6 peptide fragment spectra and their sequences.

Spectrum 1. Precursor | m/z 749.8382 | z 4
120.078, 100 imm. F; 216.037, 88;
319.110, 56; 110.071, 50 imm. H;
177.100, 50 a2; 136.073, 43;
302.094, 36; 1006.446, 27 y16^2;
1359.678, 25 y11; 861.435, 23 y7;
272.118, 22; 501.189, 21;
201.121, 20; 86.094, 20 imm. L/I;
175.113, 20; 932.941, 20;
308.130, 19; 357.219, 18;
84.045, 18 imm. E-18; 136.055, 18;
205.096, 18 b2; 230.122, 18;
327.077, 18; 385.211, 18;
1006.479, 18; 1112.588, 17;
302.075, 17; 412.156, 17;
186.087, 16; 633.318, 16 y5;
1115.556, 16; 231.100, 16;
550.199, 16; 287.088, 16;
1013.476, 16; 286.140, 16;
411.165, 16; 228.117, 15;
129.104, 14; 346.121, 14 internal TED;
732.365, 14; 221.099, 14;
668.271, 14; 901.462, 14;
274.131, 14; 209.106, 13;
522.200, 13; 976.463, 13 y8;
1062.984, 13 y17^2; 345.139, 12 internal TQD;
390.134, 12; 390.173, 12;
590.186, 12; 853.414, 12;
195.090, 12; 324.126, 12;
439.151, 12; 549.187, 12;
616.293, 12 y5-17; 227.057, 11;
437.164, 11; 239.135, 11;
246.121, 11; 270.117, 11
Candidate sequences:
1) GFTQDDAHIFC[Carbamidomethyl]TEDQVRDEVNAC[Carbamidomethyl]IR - highly likely
Molecular formula: C124H190N38O45S2
Mass error: +1.6 ppm
Bonds covered: 7 of 24
Observed mass: 2995.324 Da

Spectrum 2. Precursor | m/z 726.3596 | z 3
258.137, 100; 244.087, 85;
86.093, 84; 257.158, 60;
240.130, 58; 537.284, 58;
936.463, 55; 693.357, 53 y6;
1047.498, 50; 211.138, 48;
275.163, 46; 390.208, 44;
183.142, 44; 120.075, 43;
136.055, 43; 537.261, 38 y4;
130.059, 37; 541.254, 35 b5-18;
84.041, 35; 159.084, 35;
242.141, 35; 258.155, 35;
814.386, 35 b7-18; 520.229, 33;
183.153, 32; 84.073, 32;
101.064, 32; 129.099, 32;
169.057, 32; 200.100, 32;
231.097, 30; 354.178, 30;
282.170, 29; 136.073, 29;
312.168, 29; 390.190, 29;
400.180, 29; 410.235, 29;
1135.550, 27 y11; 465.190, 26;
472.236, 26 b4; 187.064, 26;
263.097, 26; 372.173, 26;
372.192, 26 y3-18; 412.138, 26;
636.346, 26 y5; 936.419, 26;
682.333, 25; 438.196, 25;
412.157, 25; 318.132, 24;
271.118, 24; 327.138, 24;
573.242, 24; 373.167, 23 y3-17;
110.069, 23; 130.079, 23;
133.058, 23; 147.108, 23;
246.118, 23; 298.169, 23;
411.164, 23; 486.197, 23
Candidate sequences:
1) IQTESWSPLAQGGEGVFDQK - highly likely
Molecular formula: C96H145N25O33
Mass error: +6.1 ppm
Bonds covered: 5 of 19
Observed mass: 2176.057 Da

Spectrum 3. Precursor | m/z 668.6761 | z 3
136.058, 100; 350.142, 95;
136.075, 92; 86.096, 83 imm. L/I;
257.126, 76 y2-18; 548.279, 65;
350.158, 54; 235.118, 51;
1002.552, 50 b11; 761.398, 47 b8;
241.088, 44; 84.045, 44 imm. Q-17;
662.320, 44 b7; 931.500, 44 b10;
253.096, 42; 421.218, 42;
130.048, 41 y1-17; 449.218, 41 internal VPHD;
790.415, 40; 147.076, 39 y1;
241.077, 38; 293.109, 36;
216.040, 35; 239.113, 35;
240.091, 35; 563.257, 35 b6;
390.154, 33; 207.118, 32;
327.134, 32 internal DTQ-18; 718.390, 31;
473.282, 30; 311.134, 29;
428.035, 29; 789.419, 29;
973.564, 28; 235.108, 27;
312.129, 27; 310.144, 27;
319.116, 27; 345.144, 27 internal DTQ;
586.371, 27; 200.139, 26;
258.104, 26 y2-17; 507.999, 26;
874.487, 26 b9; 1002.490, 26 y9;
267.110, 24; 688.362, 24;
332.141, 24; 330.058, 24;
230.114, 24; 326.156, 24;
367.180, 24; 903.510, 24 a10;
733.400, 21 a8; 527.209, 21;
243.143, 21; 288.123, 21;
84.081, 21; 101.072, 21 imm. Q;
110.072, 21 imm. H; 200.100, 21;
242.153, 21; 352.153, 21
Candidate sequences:
1) GGVPHDVVLGAIADTQQAQQ - highly likely
Molecular formula: C85H138N26O30
Mass error: -0.4 ppm
Bonds covered: 7 of 19
Source protein: 3-dehydroquinate synthase (aroB, A6TF13)
Observed mass: 2003.006 Da

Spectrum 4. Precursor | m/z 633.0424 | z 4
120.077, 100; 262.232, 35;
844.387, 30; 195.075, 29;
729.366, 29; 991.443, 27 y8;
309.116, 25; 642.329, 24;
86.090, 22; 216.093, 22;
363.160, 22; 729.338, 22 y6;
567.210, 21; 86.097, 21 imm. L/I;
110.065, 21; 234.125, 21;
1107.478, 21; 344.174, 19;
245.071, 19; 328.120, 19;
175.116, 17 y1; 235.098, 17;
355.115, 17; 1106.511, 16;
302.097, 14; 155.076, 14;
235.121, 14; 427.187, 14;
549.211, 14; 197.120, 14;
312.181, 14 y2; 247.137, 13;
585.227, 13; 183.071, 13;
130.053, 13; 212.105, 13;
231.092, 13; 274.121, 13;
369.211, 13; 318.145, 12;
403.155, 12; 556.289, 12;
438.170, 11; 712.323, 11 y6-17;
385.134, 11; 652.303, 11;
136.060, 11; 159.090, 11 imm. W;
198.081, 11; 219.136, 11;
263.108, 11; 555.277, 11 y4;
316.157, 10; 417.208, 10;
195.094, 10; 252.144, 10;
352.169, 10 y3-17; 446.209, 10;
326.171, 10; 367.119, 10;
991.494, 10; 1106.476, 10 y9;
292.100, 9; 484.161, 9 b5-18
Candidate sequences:
1) EAGDETIVFTNFVDFDSSWGHR - highly likely
Molecular formula: C113H157N29O38
Mass error: +6.3 ppm
Bonds covered: 6 of 21
Observed mass: 2528.140 Da

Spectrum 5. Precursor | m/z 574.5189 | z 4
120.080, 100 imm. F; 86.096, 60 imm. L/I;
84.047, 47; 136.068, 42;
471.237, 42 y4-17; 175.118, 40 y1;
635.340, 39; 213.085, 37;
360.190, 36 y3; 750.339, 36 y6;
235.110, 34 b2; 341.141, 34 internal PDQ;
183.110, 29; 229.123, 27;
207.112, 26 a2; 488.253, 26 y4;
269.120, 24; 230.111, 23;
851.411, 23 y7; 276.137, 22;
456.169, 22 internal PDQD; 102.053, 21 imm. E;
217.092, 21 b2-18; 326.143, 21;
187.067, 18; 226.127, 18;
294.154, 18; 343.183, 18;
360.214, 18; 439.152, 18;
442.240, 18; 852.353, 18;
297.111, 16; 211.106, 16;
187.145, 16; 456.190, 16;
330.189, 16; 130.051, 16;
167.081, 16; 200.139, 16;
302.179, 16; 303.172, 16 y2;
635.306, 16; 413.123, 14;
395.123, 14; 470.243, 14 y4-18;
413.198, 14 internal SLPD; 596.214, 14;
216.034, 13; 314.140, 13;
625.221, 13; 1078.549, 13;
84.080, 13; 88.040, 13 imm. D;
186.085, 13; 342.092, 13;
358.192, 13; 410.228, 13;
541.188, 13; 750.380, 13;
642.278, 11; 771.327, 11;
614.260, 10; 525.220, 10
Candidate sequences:
1) FSLPDQDGEEVNLTDFQGQR - highly likely
Molecular formula: C98H147N27O37
Mass error: +0.6 ppm
Bonds covered: 7 of 19
Observed mass: 2294.046 Da

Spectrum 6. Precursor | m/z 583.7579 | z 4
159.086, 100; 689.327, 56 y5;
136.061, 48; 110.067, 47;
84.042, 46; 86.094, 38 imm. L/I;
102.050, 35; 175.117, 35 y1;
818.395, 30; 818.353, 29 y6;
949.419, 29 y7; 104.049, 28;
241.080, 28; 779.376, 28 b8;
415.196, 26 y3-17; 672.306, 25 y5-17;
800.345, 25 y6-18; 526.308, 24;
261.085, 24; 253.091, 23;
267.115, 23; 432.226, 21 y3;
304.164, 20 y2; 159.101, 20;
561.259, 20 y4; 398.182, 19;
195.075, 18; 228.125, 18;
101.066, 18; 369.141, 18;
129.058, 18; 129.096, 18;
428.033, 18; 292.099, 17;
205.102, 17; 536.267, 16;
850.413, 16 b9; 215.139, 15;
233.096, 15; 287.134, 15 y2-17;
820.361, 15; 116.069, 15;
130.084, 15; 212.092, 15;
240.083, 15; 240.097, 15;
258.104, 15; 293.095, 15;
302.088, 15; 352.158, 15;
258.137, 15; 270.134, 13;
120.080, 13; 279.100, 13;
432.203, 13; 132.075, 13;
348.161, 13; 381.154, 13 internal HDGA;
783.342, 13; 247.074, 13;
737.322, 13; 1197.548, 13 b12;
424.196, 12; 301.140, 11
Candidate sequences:
1) IGEVHDGAATMDWMEQEQER - highly likely
Molecular formula: C96H146N28O36S2
Mass error: +5.5 ppm
Bonds covered: 10 of 19
Observed mass: 2331.002 Da

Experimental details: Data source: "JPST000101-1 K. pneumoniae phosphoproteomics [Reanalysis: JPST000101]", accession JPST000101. Taxonomy: Klebsiella pneumoniae. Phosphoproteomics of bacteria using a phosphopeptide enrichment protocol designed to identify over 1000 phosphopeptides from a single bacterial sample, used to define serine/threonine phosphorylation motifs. Proteolysis: trypsin. The peptides were measured on TripleTOF 5600.